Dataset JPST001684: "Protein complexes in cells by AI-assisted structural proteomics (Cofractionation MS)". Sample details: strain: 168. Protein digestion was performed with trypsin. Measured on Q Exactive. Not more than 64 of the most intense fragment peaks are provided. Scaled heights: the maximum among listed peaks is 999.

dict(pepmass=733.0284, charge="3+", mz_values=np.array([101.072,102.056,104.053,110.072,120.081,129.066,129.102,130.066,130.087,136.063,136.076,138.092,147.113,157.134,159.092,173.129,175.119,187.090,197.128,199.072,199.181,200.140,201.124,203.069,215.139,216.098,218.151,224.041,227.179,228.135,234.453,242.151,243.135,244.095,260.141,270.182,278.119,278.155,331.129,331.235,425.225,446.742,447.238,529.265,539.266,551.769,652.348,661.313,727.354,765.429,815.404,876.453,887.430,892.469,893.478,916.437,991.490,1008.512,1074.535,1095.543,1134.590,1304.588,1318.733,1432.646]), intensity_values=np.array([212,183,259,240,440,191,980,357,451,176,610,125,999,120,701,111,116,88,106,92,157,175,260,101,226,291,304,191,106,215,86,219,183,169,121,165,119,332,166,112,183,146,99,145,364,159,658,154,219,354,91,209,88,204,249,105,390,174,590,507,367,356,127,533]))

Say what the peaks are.
Imm-Q	101.07
Imm-E	102.06
Imm-M	104.05
Imm-F	120.08
y1-H2O	129.10
y1-NH3	130.09
y1	147.11
Imm-W	159.09
b2-NH3	199.07
internal LN-CO	200.14
b2	216.10
internal LN	228.14
internal QI	242.15
internal DQ	244.10
y2-H2O	260.14
y2	278.16
y3	425.23
y4	539.27
b9++	551.77
y5	652.35
parent-NH3+++	727.35
y6	765.43
b7	815.40
y7-NH3	876.45
y7	893.48
b8	916.44
y16++	991.49
y8	1008.51
y9	1095.54
b11	1304.59
b12	1432.65

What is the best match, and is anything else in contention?
1) TNGKREETWSDQILNFMK (prob. 0.99)